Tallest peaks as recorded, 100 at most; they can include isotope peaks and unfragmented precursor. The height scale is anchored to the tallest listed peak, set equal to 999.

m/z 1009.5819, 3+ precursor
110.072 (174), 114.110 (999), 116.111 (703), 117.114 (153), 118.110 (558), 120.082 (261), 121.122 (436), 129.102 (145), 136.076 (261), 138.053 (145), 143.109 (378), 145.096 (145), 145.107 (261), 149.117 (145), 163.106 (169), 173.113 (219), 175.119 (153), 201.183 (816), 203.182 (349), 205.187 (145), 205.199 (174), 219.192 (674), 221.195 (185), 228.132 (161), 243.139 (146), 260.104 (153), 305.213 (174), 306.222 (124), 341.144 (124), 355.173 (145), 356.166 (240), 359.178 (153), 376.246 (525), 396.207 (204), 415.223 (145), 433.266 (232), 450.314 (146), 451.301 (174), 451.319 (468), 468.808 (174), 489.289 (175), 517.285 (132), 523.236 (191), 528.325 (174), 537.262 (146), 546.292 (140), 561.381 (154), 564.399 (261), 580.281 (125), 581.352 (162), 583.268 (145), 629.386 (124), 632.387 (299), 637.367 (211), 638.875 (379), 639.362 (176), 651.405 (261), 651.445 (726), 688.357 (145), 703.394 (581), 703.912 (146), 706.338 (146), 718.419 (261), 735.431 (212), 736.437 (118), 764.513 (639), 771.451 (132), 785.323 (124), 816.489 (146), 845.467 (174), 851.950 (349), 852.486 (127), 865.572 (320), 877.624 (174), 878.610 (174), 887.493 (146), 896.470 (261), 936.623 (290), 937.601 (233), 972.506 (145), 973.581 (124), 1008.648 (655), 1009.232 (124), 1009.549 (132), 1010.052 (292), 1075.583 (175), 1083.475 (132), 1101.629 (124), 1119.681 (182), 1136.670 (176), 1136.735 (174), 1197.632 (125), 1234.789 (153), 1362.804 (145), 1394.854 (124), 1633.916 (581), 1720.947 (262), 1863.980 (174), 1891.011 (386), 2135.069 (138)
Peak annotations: 114.11 (tag reporter), 116.11 (tag reporter), 117.11 (tag reporter), 118.11 (tag reporter), 121.12 (tag reporter), 305.21 (tag ion), 341.14 (PQD internal), 376.25 (b1), 433.27 (b2), 451.32 (y1), 468.81 (b4 2+), 564.40 (y2), 638.88 (b7 2+), 651.45 (y3), 703.39 (b8 2+), 764.51 (y4), 851.95 (b11-H2O 2+), 865.57 (b3), 887.49 (b12-H2O 2+), 936.62 (b4), 1075.58 (b15 2+), 1119.68 (y7-NH3), 1633.92 (b10), 1720.95 (b11), 1891.01 (b13)
Assignment: (+304.21)-AGK(+304.21)APQDEIDSAVQMLLSLK(+304.21)
Reliability: confident, 99%
Elemental formula: C112[13C]21H228N33[15N]3O40S
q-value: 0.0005
Species: Felis catus
Measured neutral mass: 3025.724 Da

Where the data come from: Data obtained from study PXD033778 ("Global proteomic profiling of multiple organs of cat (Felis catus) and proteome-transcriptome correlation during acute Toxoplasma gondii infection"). Source species: Felis catus. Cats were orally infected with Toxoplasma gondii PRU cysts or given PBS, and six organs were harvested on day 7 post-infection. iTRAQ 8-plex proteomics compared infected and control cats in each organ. Protease: trypsin. What were the spectra measured on? TripleTOF 5600.